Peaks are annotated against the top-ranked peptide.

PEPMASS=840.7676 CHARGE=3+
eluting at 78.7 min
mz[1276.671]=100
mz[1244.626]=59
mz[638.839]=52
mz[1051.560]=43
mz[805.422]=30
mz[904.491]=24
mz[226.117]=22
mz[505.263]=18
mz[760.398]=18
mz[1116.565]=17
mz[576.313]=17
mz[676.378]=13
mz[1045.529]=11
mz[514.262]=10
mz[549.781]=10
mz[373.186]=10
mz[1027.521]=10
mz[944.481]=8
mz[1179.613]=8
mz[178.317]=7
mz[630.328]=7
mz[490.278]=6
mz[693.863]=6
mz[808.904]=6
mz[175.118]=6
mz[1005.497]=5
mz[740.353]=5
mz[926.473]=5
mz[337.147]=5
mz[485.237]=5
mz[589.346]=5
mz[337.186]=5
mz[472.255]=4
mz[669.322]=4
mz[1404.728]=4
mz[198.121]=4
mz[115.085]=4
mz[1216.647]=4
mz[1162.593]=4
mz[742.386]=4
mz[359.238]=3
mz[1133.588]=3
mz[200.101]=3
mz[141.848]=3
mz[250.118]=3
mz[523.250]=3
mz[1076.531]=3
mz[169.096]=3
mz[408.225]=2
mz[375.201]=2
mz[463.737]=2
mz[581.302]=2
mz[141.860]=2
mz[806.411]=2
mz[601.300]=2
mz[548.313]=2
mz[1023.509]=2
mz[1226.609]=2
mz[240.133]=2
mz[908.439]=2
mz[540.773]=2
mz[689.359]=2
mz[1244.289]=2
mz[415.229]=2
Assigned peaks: 175.118: y1 +R; 359.238: y3 +AI; 490.278: y4 +M; 589.346: y5 +V; 676.378: y6 +S; 805.422: y7 +E; 904.491: y8 +V; 1051.560: y9 +F; 1179.613: y10 +Q; 1276.671: y11 +P; 638.839: y11 2+; 1404.728: y12 +Q; 169.096: b2 +AP; 240.133: b3 +A; 337.186: b4 +P; 576.313: b7 +PAA; 760.398: b9 +PS; 944.481: b11 +PS; 1045.529: b12 +T; 1116.565: b13 +A; 1244.626: b14 +Q; 1162.593: y10-NH3; 581.302: y10-H2O 2+; 630.328: y11-NH3 2+; 693.863: y12-H2O 2+; 742.386: b9-H2O; 926.473: b11-H2O; 1027.521: b12-H2O; 1226.609: b14-H2O; 198.121: int QP-CO; 200.101: int AQ; 226.117: int QP; 373.186: int PQF; 375.201: int QFV; 472.255: int PQFV; 485.237: int PSTAQ; 601.300: int PQFVE
Putative peptide: APAPPAAPSPSTAQPQFVESVMAIR (confidence 0.98)
Modified residues: none; Formula: C112H178N30O34S; Calculated mass: 2519.2842 Da; Precursor mass error: -1.3 ppm; Bonds covered: 18 of 24

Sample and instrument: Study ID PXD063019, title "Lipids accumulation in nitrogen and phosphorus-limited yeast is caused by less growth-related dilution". Organisms in this study: Yarrowia lipolytica and Rhodotorula toruloides. Digestion enzyme: trypsin. Ions fragmented via HCD.